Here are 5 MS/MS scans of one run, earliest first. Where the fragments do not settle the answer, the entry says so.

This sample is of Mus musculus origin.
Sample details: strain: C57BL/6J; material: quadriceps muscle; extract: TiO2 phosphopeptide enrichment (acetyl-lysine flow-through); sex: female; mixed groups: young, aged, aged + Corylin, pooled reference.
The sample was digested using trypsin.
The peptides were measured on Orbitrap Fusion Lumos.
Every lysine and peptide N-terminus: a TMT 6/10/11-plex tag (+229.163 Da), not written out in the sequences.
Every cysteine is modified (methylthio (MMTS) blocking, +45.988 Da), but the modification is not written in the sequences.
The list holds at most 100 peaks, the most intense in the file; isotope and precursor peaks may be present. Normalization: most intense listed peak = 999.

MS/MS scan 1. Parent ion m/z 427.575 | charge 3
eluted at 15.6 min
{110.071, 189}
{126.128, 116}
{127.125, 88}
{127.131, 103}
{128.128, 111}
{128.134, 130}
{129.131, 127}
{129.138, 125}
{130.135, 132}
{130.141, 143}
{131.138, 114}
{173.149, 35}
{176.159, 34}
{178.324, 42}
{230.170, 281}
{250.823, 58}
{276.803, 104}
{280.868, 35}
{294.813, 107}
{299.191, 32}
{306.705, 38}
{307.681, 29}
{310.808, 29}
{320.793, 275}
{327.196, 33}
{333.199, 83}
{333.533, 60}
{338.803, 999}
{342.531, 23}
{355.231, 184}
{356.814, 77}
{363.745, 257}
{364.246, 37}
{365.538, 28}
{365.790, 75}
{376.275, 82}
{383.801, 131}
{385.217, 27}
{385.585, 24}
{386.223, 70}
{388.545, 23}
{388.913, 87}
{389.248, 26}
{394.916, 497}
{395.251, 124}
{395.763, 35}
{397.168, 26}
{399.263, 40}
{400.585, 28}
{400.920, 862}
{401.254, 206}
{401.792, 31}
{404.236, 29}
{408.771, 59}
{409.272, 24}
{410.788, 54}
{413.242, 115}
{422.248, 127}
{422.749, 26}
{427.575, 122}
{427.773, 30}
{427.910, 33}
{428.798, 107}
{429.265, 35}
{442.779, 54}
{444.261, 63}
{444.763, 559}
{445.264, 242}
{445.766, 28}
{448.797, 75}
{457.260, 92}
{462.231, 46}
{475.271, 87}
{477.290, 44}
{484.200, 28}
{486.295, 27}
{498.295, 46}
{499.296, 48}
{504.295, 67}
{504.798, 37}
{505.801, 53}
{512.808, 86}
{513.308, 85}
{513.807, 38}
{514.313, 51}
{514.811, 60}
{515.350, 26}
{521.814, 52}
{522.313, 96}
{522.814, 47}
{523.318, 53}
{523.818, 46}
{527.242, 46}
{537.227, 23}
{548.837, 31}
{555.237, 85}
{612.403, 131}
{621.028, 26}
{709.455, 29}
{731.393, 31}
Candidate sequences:
  S(+79.97)SAPPRK: 99%
Backbone bonds with an ion: 4 of 6
Marked peaks: 126.128 [tag reporter] | 127.125 [tag reporter] | 127.131 [tag reporter] | 128.128 [tag reporter] | 128.134 [tag reporter] | 129.131 [tag reporter] | 129.138 [tag reporter] | 130.135 [tag reporter] | 130.141 [tag reporter] | 131.138 [tag reporter] | 230.170 [whole tag] | 306.705 [y3-NH3++] | 355.231 [y4-NH3++] | 363.745 [y4++] | 364.246 [y4++ isotope] | 376.275 [y1+] | 386.223 [b2-H3PO4+] | 394.916 [precursor-H3PO4+++] | 395.251 [precursor-H3PO4+++ isotope] | 397.168 [b1+] | 399.263 [y5++] | 404.236 [b6-H3PO4++] | 422.248 [int. APPR] | 427.575 [precursor+++] | 427.910 [precursor+++ isotope] | 442.779 [y6++] | 457.260 [b3-H3PO4+] | 484.200 [b2+] | 515.350 [y2-NH3+] | 527.242 [a3+] | 537.227 [b3-H2O+] | 555.237 [b3+] | 612.403 [y3-NH3+] | 709.455 [y4-NH3+]

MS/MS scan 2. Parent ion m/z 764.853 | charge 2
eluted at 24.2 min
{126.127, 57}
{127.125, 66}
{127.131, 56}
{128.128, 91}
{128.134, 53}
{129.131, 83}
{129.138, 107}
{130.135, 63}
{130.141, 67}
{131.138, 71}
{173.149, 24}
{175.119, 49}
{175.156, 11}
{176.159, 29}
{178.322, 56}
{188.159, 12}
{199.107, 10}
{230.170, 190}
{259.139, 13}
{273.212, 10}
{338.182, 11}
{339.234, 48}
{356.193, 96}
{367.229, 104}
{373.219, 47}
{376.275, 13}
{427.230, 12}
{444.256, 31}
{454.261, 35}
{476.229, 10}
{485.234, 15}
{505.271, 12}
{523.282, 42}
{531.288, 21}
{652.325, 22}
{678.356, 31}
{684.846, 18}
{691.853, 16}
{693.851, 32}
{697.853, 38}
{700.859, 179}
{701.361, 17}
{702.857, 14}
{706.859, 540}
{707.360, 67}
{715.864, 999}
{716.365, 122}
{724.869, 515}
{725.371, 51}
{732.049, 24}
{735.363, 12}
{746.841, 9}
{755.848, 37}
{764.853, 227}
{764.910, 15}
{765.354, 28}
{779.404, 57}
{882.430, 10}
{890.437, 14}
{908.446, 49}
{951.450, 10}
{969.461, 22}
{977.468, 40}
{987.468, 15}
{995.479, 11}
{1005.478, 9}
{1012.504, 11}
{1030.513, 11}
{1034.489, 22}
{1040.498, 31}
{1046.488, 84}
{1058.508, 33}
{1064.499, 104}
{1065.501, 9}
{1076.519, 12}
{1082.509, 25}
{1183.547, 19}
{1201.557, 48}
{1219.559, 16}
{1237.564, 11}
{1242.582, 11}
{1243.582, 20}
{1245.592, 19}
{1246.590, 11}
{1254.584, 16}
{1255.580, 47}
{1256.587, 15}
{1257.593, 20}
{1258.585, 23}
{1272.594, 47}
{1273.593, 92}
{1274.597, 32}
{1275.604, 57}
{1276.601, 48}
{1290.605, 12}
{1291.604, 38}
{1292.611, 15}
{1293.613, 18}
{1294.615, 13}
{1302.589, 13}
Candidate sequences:
  HSS(+79.97)ETFSAPTR: 90%
  HS(+79.97)SETFSAPTR: 10%
Localization is not certain.
Backbone bonds with an ion: 9 of 10; Taxon: Mus musculus
Marked peaks (first sequence): 126.127 [tag reporter] | 127.125 [tag reporter] | 127.131 [tag reporter] | 128.128 [tag reporter] | 128.134 [tag reporter] | 129.131 [tag reporter] | 129.138 [tag reporter] | 130.135 [tag reporter] | 130.141 [tag reporter] | 131.138 [tag reporter] | 175.119 [y1+] | 199.107 [int. PT] | 230.170 [whole tag] | 259.139 [y2-NH3+] | 339.234 [a1+] | 356.193 [y3-NH3+] | 367.229 [b1+] | 373.219 [y3+] | 427.230 [y4-NH3+] | 444.256 [y4+] | 454.261 [b2+] | 523.282 [b3-H3PO4+] | 531.288 [y5+] | 652.325 [b4-H3PO4+] | 678.356 [y6+] | 715.864 [precursor-H3PO4++] | 716.365 [precursor-H3PO4++ isotope] | 755.848 [precursor-H2O++] | 764.853 [precursor++] | 765.354 [precursor++ isotope] | 779.404 [y7+] | 890.437 [y8-H2O+] | 908.446 [y8+] | 977.468 [y9-H3PO4+] | 987.468 [b7-H3PO4+] | 1058.508 [b8-H3PO4+] | 1064.499 [y10-H3PO4+] | 1065.501 [y10-H3PO4+ isotope]

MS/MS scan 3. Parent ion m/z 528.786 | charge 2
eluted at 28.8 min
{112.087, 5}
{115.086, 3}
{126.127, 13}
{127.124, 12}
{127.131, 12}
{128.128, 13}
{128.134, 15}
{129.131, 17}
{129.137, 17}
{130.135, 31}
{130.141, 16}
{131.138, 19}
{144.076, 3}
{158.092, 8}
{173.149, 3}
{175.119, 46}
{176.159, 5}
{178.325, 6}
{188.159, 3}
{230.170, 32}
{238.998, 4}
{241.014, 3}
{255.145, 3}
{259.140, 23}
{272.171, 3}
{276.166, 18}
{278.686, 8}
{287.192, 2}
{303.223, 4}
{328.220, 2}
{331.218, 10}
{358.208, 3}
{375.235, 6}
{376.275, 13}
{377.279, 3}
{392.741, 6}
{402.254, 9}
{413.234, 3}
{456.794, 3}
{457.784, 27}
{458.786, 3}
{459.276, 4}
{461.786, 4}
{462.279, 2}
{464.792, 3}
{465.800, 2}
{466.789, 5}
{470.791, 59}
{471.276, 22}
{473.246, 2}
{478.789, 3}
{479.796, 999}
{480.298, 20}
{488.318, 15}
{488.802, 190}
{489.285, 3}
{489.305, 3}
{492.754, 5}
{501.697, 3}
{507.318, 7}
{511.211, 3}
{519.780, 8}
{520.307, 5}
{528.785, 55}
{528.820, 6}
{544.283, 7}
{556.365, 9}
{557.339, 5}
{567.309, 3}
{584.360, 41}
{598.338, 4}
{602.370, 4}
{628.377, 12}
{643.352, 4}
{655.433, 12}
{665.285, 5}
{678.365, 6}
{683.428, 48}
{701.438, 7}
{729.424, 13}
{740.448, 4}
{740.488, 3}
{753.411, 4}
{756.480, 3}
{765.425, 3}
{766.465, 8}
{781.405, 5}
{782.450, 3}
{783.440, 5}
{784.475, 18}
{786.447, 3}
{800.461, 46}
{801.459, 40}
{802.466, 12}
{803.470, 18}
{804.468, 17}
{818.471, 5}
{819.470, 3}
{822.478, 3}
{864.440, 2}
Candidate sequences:
  TAS(+79.97)LVTR: 65%
  T(+79.97)ASLVTR: 35%
Localization is not certain.
Taxon: Mus musculus
Marked peaks (first sequence): 112.087 [imm(R-NH3)] | 126.127 [tag reporter] | 127.124 [tag reporter] | 127.131 [tag reporter] | 128.128 [tag reporter] | 128.134 [tag reporter] | 129.131 [tag reporter] | 129.137 [tag reporter] | 130.135 [tag reporter] | 130.141 [tag reporter] | 131.138 [tag reporter] | 158.092 [y1-NH3+] | 175.119 [y1+] | 230.170 [whole tag] | 259.140 [y2-NH3+] | 276.166 [y2+] | 303.223 [a1+] | 331.218 [b1+] | 358.208 [y3-NH3+] | 375.235 [y3+] | 402.254 [b2+] | 471.276 [b3-H3PO4+] | 479.796 [precursor-H3PO4++] | 480.298 [precursor-H3PO4++ isotope] | 488.318 [y4+] | 519.780 [precursor-H2O++] | 528.785 [precursor++] | 557.339 [y5-H3PO4+] | 584.360 [b4-H3PO4+] | 628.377 [y6-H3PO4+] | 683.428 [b5-H3PO4+] | 753.411 [a5+] | 781.405 [b5+] | 784.475 [b6-H3PO4+] | 864.440 [b6-H2O+]

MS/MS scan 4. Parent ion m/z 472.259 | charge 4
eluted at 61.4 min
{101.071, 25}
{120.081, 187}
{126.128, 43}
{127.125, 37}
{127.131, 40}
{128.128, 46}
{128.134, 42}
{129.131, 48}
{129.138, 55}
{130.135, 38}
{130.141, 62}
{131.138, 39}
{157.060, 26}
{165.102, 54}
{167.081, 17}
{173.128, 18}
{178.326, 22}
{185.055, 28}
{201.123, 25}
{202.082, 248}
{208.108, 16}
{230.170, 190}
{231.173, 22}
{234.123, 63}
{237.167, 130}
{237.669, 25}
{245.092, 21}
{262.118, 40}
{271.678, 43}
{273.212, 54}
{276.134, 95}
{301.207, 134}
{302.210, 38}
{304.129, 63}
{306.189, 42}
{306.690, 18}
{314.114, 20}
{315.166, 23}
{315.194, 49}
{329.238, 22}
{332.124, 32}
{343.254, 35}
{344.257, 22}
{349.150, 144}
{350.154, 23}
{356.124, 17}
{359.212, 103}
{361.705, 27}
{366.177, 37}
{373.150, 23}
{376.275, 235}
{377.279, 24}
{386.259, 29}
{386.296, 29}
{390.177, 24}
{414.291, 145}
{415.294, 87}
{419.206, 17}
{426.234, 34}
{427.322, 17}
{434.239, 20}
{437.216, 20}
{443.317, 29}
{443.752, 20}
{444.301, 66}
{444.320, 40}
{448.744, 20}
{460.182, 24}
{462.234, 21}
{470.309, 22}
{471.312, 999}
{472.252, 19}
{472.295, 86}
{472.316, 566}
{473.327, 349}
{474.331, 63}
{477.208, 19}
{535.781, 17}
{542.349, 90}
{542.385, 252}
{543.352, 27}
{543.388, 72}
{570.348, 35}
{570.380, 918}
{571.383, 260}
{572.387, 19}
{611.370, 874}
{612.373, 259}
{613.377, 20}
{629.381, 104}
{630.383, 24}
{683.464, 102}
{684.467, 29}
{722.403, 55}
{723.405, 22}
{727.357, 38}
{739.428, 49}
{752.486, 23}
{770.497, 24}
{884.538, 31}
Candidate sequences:
  ALGVISNFQSS(+79.97)PK: 99%
Backbone bonds with an ion: 9 of 12; Taxon: Mus musculus
Marked peaks: 101.071 [imm(Q)] | 120.081 [imm(F)] | 126.128 [tag reporter] | 127.125 [tag reporter] | 127.131 [tag reporter] | 128.128 [tag reporter] | 128.134 [tag reporter] | 129.131 [tag reporter] | 129.138 [tag reporter] | 130.135 [tag reporter] | 130.141 [tag reporter] | 131.138 [tag reporter] | 173.128 [int. IS-CO] | 201.123 [int. IS] | 202.082 [int. SN] | 230.170 [whole tag] | 231.173 [whole tag isotope] | 234.123 [int. NF-CO] | 237.167 [y2++] | 237.669 [y2++ isotope] | 262.118 [int. NF] | 271.678 [y3-H3PO4++] | 273.212 [a1+] | 276.134 [int. FQ] | 301.207 [b1+] | 302.210 [b1+ isotope] | 315.166 [int. ISN] | 315.194 [y4-H3PO4++] | 349.150 [int. SNF] | 350.154 [int. SNF isotope] | 376.275 [y1+] | 377.279 [y1+ isotope] | 386.296 [a2+] | 390.177 [int. NFQ] | 414.291 [b2+] | 415.294 [b2+ isotope] | 419.206 [y5-H2O++] | 443.317 [a3+] | 462.234 [int. ISNF] | 477.208 [int. SNFQ] | 542.349 [y3-H3PO4+] | 542.385 [a4+] | 543.352 [y3-H3PO4+ isotope] | 543.388 [a4+ isotope] | 570.380 [b4+] | 571.383 [b4+ isotope] | 572.387 [b4+ 2nd isotope] | 629.381 [y4-H3PO4+] | 630.383 [y4-H3PO4+ isotope] | 683.464 [b5+] | 684.467 [b5+ isotope] | 727.357 [y4+] | 752.486 [b6-H2O+] | 770.497 [b6+] | 884.538 [b7+]

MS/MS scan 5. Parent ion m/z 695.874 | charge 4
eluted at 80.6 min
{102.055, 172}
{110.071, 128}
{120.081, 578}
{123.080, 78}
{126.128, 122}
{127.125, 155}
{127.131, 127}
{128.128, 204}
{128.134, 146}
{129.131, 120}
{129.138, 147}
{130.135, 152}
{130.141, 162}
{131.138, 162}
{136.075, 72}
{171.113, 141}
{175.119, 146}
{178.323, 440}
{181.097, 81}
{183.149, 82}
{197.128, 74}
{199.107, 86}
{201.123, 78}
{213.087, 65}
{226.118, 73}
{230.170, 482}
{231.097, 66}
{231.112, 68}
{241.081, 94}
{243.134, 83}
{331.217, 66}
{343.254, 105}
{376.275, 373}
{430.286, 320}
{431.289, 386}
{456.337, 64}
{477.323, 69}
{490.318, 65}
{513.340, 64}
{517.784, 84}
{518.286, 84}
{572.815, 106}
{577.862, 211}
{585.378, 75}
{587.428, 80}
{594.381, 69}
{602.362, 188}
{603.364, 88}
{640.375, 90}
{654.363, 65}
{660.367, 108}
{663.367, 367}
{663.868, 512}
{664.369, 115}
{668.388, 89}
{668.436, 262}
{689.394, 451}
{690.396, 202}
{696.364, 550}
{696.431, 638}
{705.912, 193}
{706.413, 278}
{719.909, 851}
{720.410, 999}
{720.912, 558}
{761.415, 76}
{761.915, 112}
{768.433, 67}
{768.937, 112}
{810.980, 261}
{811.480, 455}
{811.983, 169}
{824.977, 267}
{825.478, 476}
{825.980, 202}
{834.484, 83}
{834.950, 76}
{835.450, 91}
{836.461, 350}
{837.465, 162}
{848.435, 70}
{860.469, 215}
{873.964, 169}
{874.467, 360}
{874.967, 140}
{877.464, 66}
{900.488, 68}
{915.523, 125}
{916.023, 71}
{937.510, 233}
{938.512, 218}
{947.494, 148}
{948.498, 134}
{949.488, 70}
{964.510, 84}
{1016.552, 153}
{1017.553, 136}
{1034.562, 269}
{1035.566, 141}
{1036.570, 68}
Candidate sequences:
  LLEGEESRIS(+79.97)LPLPTFSSLNLR: 95%
Backbone bonds with an ion: 10 of 21; Taxon: Mus musculus
Marked peaks: 102.055 [imm(E)] | 120.081 [imm(F)] | 126.128 [tag reporter] | 127.125 [tag reporter] | 127.131 [tag reporter] | 128.128 [tag reporter] | 128.134 [tag reporter] | 129.131 [tag reporter] | 129.138 [tag reporter] | 130.135 [tag reporter] | 130.141 [tag reporter] | 131.138 [tag reporter] | 175.119 [y1+] | 230.170 [whole tag] | 343.254 [b1+] | 456.337 [b2+] | 517.784 [y9++] | 518.286 [y9++ isotope] | 585.378 [b3+] | 602.362 [y5+] | 603.364 [y5+ isotope] | 663.367 [b10-H3PO4++] | 663.868 [b10-H3PO4++ isotope] | 664.369 [b10-H3PO4++ 2nd isotope] | 689.394 [y6+] | 690.396 [y6+ isotope] | 719.909 [b11-H3PO4++] | 720.410 [b11-H3PO4++ isotope] | 720.912 [b11-H3PO4++ 2nd isotope] | 768.433 [b12-H3PO4++] | 768.937 [b12-H3PO4++ isotope] | 824.977 [b13-H3PO4++] | 825.478 [b13-H3PO4++ isotope] | 825.980 [b13-H3PO4++ 2nd isotope] | 836.461 [y7+] | 837.465 [y7+ isotope] | 873.964 [b13++] | 900.488 [b6+] | 937.510 [y8+] | 938.512 [y8+ isotope] | 964.510 [b15-NH3++] | 1016.552 [y9-H2O+] | 1017.553 [y9-H2O+ isotope] | 1034.562 [y9+] | 1035.566 [y9+ isotope] | 1036.570 [y9+ 2nd isotope]